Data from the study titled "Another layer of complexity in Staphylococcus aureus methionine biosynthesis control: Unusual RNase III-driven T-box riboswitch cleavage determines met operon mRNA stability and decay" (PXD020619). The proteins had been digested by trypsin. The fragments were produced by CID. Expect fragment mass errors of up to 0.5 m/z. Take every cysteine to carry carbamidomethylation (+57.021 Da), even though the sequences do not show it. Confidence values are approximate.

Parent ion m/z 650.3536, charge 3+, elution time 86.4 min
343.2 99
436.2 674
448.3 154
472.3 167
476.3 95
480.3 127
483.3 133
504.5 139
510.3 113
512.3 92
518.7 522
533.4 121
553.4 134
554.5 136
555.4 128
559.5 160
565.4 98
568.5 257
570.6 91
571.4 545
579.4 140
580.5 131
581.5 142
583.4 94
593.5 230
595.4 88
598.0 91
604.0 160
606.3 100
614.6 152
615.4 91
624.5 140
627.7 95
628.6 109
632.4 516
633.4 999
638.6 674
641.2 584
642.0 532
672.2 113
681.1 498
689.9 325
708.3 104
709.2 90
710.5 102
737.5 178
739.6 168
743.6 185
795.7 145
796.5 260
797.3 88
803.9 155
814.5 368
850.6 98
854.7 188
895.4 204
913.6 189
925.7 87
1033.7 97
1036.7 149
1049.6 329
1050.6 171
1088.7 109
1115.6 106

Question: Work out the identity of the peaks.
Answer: 343.2 [y3 +TGR(+10.01)], 472.3 [y4 +E], 571.4 [y5 +V], 743.6 [y7 +TA], 814.5 [y8 +A], 913.6 [y9 +V], 737.5 [b7], 1036.7 [b10 +NNA], 518.7 [b10²⁺], 568.5 [b11²⁺ +V], 604.0 [b12²⁺ +A], 689.9 [b14²⁺ +TA], 739.6 [b15²⁺ +V], 553.4 [y5-H2O], 796.5 [y8-H2O], 559.5 [b11-H2O²⁺], 681.1 [b14-H2O²⁺], 483.3 [b9²⁺ or a5], 624.5 [b6 or y6-H2O], 854.7 [b17²⁺ or y17-H2O²⁺], 797.3 [y8-H2O isotope]

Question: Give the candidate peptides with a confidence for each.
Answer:
* K(+8.01)STDALLNNAVATAVETGR(+10.01): 99%

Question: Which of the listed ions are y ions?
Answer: y3, y4, y5, y7, y8 and y9.

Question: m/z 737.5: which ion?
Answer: The identity of the m/z 737.5 peak is b7: the first 7 residues (KSTDALL), charge 1+.